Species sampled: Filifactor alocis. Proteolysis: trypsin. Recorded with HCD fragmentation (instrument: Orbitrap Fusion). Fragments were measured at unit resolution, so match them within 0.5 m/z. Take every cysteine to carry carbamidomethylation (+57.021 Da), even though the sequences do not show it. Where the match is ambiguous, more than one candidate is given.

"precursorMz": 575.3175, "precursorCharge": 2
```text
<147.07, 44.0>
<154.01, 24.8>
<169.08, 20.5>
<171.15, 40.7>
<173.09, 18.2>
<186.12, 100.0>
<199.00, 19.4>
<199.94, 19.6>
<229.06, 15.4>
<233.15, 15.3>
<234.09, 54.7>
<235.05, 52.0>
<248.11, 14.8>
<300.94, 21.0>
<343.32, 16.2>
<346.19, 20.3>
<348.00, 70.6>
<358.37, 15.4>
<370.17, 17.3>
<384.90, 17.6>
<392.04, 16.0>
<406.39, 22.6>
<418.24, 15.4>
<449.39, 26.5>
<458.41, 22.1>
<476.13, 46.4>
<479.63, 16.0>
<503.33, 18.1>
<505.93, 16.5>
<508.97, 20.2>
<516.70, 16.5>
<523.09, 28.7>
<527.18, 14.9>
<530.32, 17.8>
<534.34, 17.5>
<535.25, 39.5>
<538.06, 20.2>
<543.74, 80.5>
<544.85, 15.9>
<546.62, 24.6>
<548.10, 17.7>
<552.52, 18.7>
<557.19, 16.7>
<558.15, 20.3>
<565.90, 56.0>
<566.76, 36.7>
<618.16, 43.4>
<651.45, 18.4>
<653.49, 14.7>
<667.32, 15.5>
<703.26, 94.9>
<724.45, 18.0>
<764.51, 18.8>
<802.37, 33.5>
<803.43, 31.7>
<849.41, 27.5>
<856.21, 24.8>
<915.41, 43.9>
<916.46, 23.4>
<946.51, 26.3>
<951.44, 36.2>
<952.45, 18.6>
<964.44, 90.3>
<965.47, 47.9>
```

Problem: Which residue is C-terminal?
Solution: Lysine (K).

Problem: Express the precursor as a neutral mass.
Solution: In daltons, 1148.620, from (m/z − 1.00728) × 2.

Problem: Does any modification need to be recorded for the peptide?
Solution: No modification to report.

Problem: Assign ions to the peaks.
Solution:
147.07: y1
169.08: b2-NH3
186.12: b2
234.09: y2
418.24: y4
849.41: y8
946.51: y9-H2O
964.44: y9
965.47: y9 M+1

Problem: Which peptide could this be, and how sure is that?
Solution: GKDGNFIAISK (99%)